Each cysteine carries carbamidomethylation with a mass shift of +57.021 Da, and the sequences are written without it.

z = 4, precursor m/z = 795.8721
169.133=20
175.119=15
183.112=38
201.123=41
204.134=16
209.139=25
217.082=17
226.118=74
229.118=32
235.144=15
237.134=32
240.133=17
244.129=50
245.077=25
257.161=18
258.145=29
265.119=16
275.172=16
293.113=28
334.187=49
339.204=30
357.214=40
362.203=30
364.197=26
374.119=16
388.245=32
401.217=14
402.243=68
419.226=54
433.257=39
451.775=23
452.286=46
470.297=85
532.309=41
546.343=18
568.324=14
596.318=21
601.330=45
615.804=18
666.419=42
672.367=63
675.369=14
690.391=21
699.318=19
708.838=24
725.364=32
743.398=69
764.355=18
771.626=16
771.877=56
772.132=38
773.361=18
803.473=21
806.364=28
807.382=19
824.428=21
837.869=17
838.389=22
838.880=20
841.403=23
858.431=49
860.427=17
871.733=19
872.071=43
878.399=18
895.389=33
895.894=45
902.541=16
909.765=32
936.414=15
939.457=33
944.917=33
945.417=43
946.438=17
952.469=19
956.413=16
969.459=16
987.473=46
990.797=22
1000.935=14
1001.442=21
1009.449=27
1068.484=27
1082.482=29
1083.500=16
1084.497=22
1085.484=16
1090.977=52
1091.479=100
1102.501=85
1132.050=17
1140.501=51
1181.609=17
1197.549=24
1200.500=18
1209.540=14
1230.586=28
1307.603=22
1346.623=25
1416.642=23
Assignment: LDKLPVHVYEVDEEADKDEDAAS(ph)LGSQK (confident, 99%)
Formula: C133H211N34O54P; Theoretical neutral mass: 3179.4547 Da; Species: Mus musculus; Precursor neutral mass: 3179.459 Da
Explained peaks: 1091.479: y20-H3PO4²⁺+i | 470.297: b4 | 1102.501: y11-H3PO4 | 743.398: y8-H3PO4 | 402.243: b7²⁺ | 672.367: y7-H3PO4 | 419.226: y4 | 1090.977: y20-H3PO4²⁺ | 244.129: DK internal | 334.187: PVH internal | 858.431: y9-H3PO4 | 452.286: b4-H2O | 987.473: y10-H3PO4 | 601.330: y6-H3PO4 | 895.894: y17-H3PO4²⁺+i | 945.417: y18-H3PO4²⁺+i | 666.419: b6 | 201.123: a2 | 532.309: y5 | 357.214: b3 | 433.257: PVHV internal | 944.917: y18-H3PO4²⁺ | 895.389: y17-H3PO4²⁺ | 237.134: VH internal | 725.364: PVHVYE internal | 229.118: b2 | 339.204: b3-H2O | 362.203: y3 | 258.145: y2-NH3 | 1230.586: y12-H3PO4 | 293.113: YE internal | 1009.449: y19-H3PO4²⁺ | 209.139: VH-CO internal | 245.077: DE internal | 1197.549: b21-NH3²⁺ | 708.838: y14-H3PO4²⁺ | 451.775: b8²⁺ | 803.473: b7 | 596.318: PVHVY internal | 773.361: y15-H3PO4²⁺ | 615.804: y12-H3PO4²⁺ | 257.161: y2-H2O | 837.869: y16-H3PO4²⁺ | 217.082: DE-CO internal | 860.427: b15-H2O²⁺ | 275.172: y2 | 374.119: DEE internal | 265.119: YE-CO internal | 902.541: b8 | 956.413: y9 | 401.217: y4-H2O

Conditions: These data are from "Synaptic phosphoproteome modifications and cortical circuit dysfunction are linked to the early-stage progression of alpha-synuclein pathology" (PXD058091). Taxon: Mus musculus. Sample details: strain: C57; material: sensorimotor cortex homogenate; treatment: alpha-synuclein preformed fibrils; time: 3 months post-injection; extract: phosphopeptide enrichment (PolyMAC). The sample was digested using trypsin. The spectra come from Orbitrap Fusion Lumos, and fragmentation was by HCD.